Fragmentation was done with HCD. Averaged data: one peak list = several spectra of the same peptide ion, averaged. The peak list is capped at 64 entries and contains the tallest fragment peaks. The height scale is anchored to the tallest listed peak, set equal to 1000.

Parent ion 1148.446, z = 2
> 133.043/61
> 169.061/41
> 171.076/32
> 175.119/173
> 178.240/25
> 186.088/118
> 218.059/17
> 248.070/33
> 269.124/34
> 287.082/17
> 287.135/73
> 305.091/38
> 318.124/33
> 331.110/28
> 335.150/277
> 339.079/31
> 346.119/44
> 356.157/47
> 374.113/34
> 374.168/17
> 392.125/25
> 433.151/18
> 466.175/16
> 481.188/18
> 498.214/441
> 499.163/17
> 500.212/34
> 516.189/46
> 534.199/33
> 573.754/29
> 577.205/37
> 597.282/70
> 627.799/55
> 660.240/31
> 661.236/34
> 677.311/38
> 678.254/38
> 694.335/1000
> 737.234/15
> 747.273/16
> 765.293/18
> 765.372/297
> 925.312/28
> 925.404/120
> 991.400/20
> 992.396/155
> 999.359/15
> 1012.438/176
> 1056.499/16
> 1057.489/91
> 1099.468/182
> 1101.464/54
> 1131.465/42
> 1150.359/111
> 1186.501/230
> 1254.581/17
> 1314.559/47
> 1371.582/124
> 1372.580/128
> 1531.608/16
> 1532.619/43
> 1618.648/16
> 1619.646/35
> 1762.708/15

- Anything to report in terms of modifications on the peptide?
  Yes, record carbamidomethylation on C5, carbamidomethylation on C9, carbamidomethylation on C15 and carbamidomethylation on C20.

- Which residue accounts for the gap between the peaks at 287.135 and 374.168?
  The gap amounts to 87.033; the matching residue is serine (S) at residue mass 87.032.

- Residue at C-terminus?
  Arginine, i.e. R.

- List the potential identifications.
  GQTSC[Carbamidomethyl]GSSC[Carbamidomethyl]GQSSSC[Carbamidomethyl]APVYC[Carbamidomethyl]R, 99%

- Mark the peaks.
  immonium C(cam) 133.043
b_2-NH3 169.061
y_1 175.119
b_2 186.088
internal-C[Carbamidomethyl]G 218.059
internal-SC[Carbamidomethyl] 248.070
b_3-H2O 269.124
internal-SC[Carbamidomethyl]G-H2O 287.082
b_3 287.135
internal-SC[Carbamidomethyl]G 305.091
y_2-NH3 318.124
y_2 335.150
internal-C[Carbamidomethyl]GQ 346.119
b_4-H2O 356.157
b_4 374.168
internal-SC[Carbamidomethyl]GS 392.125
internal-SC[Carbamidomethyl]GQ 433.151
y_3-NH3 481.188
y_3 498.214
b_5-H2O 516.189
b_5 534.199
y_4 597.282
b_7-H2O 660.240
y_5-NH3 677.311
b_7 678.254
y_5 694.335
b_8-H2O 747.273
y_6 765.372
b_9 925.312
y_7 925.404
y_8 1012.438
y_9 1099.468
y_10 1186.501
y_11 1314.559
y_12 1371.582
y_12 isotope 1372.580
y_13 1531.608
y_14 1618.648
y_16 1762.708

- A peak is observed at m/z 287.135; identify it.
  The peak at m/z 287.135 belongs to b_3, i.e. the first 3 residues (GQT), charge 1+.